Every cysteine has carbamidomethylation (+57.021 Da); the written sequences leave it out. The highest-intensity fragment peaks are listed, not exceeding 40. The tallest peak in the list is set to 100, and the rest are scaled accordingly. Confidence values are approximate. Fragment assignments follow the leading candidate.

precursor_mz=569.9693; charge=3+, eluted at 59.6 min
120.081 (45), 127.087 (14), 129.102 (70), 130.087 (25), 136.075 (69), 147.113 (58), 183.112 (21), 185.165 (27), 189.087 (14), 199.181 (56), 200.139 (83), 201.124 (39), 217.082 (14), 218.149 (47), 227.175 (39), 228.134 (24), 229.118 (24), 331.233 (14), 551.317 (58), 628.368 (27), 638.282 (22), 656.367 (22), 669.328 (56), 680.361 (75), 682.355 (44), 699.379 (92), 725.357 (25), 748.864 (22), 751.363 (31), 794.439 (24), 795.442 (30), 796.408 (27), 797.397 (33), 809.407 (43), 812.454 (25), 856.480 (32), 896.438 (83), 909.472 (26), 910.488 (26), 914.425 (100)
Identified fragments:
- 147.113: y1 +K
- 218.149: y2 +A
- 331.233: y3 +L
- 551.317: y5 +GY
- 680.361: y6 +E
- 809.407: y7 +E
- 896.438: y8 +S
- 699.379: b5
- 812.454: b6 +L
- 130.087: y1-NH3
- 200.139: y2-H2O
- 201.124: y2-NH3
- 682.355: b5-NH3
- 795.442: b6-NH3
- 129.102: a1
- 189.087: SE-CO internal
- 217.082: SE internal
- 136.075: immonium Y
Candidate: [+43.0058]-LRKEELSEEGYLAK (0.99)
Elemental formula: C74H122N20O26 | Monoisotopic mass: 1706.8839 Da | Matched intensity: 55% | Backbone bonds with an ion: 8 of 13 | Protein match: DNA (cytosine-5)-methyltransferase 1 (DNMT1, P26358) | Species: Homo sapiens | Residues the ladder does not order: L1-E5, G10-Y11

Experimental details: Source organism: Homo sapiens. Recorded for this sample: strain: LoVo. The proteins underwent trypsin digestion. Fragmented using HCD.